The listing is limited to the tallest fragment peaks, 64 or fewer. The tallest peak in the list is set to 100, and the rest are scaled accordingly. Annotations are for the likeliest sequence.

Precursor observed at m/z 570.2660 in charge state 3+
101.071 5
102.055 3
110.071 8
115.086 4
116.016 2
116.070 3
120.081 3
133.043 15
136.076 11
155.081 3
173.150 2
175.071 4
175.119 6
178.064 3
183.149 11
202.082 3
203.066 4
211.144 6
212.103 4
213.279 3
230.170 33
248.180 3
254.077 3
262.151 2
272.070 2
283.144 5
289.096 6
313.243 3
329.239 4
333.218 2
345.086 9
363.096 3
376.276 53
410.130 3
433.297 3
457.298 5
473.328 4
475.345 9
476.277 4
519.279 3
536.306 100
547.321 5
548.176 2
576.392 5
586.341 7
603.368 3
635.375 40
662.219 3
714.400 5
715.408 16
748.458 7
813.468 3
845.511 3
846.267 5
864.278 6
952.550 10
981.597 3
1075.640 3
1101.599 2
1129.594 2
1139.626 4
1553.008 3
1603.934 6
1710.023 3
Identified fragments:
376.276 y(1) +K(tmt)
536.306 y(2) +C(cam)
635.375 y(3) +V
748.458 y(4) +L
845.511 y(5) +P
203.066 b(2) +DS
363.096 b(3) +C(cam)
548.176 b(5) +QG
864.278 b(9)
519.279 y(2)-NH3
345.086 b(3)-H2O
846.267 b(9)-H2O
175.071 a(2)
155.081 internal GP
183.149 internal PL-CO
202.082 internal SGG
211.144 internal PL
212.103 internal GGP
289.096 internal C(cam)Q
101.071 Imm-Q
133.043 Imm-C(cam)
230.170 tag ion
Possible identities:
#1 DSC(cam)QGDSGGPLVC(cam)K(tmt), almost certain, 99%
PTMs: carbamidomethylation on C3, carbamidomethylation on C13 and a TMT 6/10/11-plex tag on K14
Elemental formula: C65[13C]4H114N19[15N]O26S2
Calculated mass: 1707.7759 Da
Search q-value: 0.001
Neutral mass: 1707.776 Da
Residues whose order the peaks leave open: D1-S2, Q4-G5, D6-G9

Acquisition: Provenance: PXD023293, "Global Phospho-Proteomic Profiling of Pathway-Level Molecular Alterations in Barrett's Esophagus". Sample from Homo sapiens. Biopsies lysed in 8 M urea, homogenized, reduced/alkylated, trypsin digested, TMT-11plex labelled and pooled; offline reverse-phase fractionation (discovery cohort); TiO2 phosphopeptide enrichment; Easy nLC 1200 nanoflow LC on Q Exactive HF-X, HCD; MaxQuant search. Sample conditions: material: esophageal biopsy; multiplexed: Barrett's esophagus, paired adjacent normal and non-Barrett's control biopsies. The protease used was trypsin. MS/MS acquired on Q Exactive HF-X. Note that fragments of known charge are reported as if singly charged.